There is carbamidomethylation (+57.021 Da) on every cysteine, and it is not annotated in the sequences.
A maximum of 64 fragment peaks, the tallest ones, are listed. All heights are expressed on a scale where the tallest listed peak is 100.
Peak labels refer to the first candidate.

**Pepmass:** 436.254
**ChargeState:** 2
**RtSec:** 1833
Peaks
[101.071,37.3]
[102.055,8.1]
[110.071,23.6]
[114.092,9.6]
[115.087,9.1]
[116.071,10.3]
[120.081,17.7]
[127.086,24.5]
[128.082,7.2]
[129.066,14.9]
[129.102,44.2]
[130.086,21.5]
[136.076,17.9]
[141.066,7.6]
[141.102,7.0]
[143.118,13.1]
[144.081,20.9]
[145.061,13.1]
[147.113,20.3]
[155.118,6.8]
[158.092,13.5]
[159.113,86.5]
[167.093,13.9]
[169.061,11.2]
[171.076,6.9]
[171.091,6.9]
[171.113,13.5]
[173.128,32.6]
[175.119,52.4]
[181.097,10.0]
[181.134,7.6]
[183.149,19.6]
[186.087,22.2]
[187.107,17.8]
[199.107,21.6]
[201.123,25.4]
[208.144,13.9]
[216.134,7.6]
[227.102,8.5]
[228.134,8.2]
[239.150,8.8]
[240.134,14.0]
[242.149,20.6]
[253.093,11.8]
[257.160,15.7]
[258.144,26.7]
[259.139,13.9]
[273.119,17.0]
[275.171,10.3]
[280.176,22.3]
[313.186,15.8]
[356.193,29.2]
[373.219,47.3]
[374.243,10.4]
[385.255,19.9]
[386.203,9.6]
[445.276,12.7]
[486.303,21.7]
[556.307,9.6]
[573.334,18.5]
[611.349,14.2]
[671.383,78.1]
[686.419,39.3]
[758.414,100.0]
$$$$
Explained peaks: imm. Q = 101.071; y(1)-NH3 = 158.092; a(2) = 173.128; y(1) = 175.119; b(2) = 201.123; b(3)-H2O = 240.134; b(3) = 258.144; y(2)-NH3 = 259.139; internal SGQ = 273.119; y(3)-NH3 = 356.193; y(3) = 373.219; b(4) = 386.203; y(4) = 486.303; y(6) = 671.383; y(7) = 758.414
Top candidate: ISGQLPTR
Est. probability: 0.99
Modified residues: none | Chemical formula: C37H66N12O12 | Calculated monoisotopic mass: 870.4923 Da | Share of listed intensity explained: 39% | Bond coverage: 6 of 7 | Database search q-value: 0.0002 | Residues whose order the peaks leave open: P6-T7

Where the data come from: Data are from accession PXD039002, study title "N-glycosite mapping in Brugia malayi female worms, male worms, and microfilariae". Derived from Brugia malayi. Sample details: material: microfilariae; time: microfilariae; treatment: PNGase F deglycosylation in 18O water; extract: total tryptic peptides (no enrichment). The proteins were cleaved with trypsin. Instrument: Q Exactive; fragmentation: HCD.